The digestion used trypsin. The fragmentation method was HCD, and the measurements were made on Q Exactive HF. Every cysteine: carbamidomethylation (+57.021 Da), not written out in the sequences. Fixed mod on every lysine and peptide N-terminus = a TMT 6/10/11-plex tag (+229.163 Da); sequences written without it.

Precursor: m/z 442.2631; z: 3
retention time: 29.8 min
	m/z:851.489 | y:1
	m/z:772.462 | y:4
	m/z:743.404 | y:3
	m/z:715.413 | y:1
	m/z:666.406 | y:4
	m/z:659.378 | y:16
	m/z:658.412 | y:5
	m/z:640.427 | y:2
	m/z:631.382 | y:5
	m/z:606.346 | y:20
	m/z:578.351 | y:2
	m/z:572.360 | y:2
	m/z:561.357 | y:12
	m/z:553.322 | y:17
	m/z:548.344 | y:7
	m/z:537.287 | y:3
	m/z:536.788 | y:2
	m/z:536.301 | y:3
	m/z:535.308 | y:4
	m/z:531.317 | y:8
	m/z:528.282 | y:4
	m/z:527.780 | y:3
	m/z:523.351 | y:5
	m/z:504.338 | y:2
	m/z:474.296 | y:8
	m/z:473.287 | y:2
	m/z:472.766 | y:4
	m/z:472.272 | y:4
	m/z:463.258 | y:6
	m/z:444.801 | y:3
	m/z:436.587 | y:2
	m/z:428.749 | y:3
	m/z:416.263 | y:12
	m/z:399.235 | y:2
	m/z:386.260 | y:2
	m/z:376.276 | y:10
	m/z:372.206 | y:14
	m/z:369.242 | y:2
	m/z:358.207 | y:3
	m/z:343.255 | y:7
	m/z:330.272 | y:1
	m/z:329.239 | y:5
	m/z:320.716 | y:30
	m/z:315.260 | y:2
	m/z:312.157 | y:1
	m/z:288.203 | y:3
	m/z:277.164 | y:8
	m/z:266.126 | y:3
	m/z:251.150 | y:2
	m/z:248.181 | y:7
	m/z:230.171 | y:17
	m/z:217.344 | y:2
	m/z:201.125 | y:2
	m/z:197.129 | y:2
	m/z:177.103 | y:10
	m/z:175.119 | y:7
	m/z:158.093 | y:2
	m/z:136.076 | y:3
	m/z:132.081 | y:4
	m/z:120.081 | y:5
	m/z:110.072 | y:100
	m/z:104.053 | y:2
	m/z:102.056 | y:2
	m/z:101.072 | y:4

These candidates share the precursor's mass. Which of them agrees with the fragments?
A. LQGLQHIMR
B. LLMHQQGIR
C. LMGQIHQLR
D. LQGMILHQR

Option C: LMGQIHQLR.

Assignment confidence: 0.99
Annotation: y1 (175.119); y2 (288.203); y3 (416.263); y4 (553.322); y4(2+) (277.164); y5 (666.406); y7 (851.489); b1 (343.255); b2 (474.296); b3 (531.317); b4 (659.378); b5 (772.462); y1-17 (158.093); y3-17 (399.235); y4-18 (535.308); y4-17 (536.301); a1 (315.260); a4 (631.382); parent-17(3+) (436.587); IH internal (251.150); HQ internal (266.126); Q immonium (101.072); M immonium (104.053); H immonium (110.072); intact tag (230.171)